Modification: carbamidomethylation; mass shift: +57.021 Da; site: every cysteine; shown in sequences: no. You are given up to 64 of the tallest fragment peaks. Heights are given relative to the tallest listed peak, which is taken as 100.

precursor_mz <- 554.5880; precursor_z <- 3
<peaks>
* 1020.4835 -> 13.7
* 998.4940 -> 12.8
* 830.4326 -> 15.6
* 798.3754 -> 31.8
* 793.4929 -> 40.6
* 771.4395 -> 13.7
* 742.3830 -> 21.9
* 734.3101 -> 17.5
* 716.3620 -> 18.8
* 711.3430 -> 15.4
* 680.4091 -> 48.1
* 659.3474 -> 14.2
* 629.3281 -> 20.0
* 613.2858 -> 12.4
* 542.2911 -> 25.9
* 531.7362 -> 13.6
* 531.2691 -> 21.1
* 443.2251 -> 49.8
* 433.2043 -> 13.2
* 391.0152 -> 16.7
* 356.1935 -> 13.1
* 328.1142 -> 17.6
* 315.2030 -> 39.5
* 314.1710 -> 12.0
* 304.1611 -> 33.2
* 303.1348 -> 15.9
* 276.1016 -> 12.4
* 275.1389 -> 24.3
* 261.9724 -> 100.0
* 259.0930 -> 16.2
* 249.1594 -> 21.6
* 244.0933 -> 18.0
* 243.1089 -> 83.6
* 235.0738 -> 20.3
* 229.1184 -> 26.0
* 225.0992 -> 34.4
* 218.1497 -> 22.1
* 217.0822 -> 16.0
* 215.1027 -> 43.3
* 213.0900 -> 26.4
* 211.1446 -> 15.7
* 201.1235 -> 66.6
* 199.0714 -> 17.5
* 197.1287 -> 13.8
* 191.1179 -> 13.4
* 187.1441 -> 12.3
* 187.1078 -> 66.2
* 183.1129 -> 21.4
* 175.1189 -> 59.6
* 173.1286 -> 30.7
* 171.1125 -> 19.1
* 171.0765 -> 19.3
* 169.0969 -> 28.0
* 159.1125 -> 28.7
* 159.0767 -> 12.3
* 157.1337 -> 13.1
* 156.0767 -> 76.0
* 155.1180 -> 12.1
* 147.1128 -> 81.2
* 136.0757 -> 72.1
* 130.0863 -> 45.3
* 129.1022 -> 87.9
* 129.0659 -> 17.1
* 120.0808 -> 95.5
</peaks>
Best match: VDVEESEASSSVSISH
How sure: firm
Mods: none
Calculated monoisotopic mass: 1660.7428 Da
Mass error: -0.4 ppm
Bonds covered: 9 of 15
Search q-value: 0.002
Observed mass: 1660.742 Da
Peptide ends: one end was not made by the enzyme
Stretches of unproven order: V1-D2, E4-S9
What each peak is:
- y1+, 156.0767
- a2+, 187.1078
- b2+, 215.1027
- y2-H2O+, 225.0992
- y2+, 243.1089
- b3+, 314.1710
- y3+, 356.1935
- y4+, 443.2251
- y5+, 542.2911
- y6+, 629.3281
- y7+, 716.3620

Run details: In terms of species, the sample is from Homo sapiens. The study asks how acute myeloid leukemia cells become resistant to venetoclax and gilteritinib, with RAS pathway stimulation as the suspected cause. Kinome profiling by multiplexed kinase inhibitor bead enrichment compared MOLM-14 cells with wild type or G12C-mutant NRAS, either treatment-naive or venetoclax resistant. Sample details: strain: MOLM-14; material: cells; genotype: NRAS G12C; extract: multiplexed kinase inhibitor bead enrichment. Proteins were digested with trypsin. Spectra were recorded on Q Exactive HF using HCD fragmentation.